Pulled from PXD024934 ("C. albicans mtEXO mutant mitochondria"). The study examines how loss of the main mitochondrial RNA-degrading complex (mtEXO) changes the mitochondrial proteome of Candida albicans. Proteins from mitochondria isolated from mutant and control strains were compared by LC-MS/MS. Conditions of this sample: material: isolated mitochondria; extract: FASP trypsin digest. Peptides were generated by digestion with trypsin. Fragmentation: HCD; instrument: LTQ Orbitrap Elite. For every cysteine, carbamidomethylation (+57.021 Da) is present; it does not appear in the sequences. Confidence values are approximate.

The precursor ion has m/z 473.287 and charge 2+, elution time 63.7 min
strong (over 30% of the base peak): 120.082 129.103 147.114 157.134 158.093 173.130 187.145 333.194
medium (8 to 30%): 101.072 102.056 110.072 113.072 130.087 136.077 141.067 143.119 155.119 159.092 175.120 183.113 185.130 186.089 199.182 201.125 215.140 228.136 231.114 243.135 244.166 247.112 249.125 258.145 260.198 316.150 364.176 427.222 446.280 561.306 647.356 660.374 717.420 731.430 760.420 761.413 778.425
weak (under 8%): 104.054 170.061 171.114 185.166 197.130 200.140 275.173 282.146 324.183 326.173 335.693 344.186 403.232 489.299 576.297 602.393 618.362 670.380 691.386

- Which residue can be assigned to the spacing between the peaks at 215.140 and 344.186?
  The interval measures 129.046 and matches glutamate (E), residue mass 129.043.

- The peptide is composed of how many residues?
  8 amino acid residues.

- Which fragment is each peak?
  187.145	a2
129.103	y1-H2O
147.114	y1
215.140	b2
130.087	y1-NH3
731.430	y6
101.072	imm(Q)
258.145	y2-NH3
102.056	imm(E)
275.173	y2
344.186	b3
602.393	y5
326.173	b3-H2O
197.130	b2-H2O
489.299	y4

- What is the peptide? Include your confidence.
  TLELTLQK (99%)

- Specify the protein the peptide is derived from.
  Gcn1p (GCN1, A0A1D8PIR2), residues 303 to 310.

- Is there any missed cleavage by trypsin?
  No.

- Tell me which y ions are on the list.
  y1, y2, y4, y5 and y6.